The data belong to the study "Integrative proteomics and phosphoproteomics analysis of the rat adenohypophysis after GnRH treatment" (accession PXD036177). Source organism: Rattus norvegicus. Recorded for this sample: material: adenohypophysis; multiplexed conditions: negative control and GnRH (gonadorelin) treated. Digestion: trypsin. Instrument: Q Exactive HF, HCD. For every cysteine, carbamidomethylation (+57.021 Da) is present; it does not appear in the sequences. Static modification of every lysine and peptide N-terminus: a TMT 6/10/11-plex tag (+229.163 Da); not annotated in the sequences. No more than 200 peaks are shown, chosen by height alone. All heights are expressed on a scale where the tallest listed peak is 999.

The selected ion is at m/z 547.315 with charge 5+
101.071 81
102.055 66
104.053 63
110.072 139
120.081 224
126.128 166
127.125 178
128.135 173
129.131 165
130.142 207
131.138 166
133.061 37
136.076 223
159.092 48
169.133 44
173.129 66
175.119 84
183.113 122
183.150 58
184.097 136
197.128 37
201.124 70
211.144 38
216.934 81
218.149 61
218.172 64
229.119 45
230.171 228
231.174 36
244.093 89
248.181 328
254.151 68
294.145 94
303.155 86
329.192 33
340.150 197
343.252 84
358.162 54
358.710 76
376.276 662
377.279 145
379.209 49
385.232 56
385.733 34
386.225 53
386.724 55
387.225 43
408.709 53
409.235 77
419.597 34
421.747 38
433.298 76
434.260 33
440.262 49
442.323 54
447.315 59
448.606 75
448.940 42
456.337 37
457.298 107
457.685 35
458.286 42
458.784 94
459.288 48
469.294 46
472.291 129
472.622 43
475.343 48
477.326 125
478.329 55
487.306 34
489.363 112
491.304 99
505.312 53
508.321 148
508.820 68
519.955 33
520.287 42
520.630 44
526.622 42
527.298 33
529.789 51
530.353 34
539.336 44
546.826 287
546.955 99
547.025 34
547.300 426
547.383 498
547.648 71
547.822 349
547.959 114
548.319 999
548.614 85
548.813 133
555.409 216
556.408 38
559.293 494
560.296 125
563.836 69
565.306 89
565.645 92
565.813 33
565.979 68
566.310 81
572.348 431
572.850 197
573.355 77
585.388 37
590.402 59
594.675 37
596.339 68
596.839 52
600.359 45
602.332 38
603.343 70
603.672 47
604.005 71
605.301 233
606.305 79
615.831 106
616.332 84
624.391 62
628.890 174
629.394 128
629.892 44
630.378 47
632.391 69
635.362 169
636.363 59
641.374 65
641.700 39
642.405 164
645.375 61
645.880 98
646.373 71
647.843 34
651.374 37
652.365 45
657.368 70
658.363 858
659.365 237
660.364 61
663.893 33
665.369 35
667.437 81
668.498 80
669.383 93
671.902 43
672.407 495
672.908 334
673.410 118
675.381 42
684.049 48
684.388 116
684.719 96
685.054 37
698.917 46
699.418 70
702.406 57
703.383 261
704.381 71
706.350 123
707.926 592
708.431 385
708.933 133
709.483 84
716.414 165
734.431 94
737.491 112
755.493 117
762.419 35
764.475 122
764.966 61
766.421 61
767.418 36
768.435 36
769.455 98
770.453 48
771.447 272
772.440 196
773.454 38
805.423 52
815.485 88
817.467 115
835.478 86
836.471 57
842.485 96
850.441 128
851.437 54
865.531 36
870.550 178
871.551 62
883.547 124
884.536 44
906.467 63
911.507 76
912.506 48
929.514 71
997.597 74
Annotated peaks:
376.276: y(1) +K
489.363: y(2) +L
590.402: y(3) +T
842.485: y(5) +DH
421.747: y(5)^2
529.789: y(7)^2 +SE
565.306: y(8)^2 +A
615.831: y(9)^2 +T
665.369: y(10)^2 +V
771.447: y(12)^2 +VL
632.391: b(4)
769.455: b(5) +H
385.232: b(5)^2
596.339: b(9)^2
645.880: b(10)^2 +V
702.406: b(11)^2 +L
102.055: imm E
110.072: imm H
120.081: imm F
230.171: cleaved tag
126.128: tag reporter
127.125: tag reporter
128.135: tag reporter
129.131: tag reporter
130.142: tag reporter
131.138: tag reporter
231.174: cleaved tag 13C
377.279: y(1) 13C
385.733: b(5)^2 13C
596.839: b(9)^2 13C
616.332: y(9)^2 13C
770.453: b(5) 13C
Shortlist:
#1 ALAFHPVEPVLVTASEDHTLK, probability 99%
Modified residues: only the fixed ones; Chemical formula: C120[13C]8H204N28[15N]2O35; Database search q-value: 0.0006; Precursor neutral mass: 2731.539 Da
Probably co-isolated: IEYVTVTPEGFR (3+), giving y(1) 175.119, y(3) 379.209, y(5) 605.301, b(3) 635.362, y(6) 706.350, b(4) 734.431, y(7) 805.423, b(5) 835.478, y(8) 906.467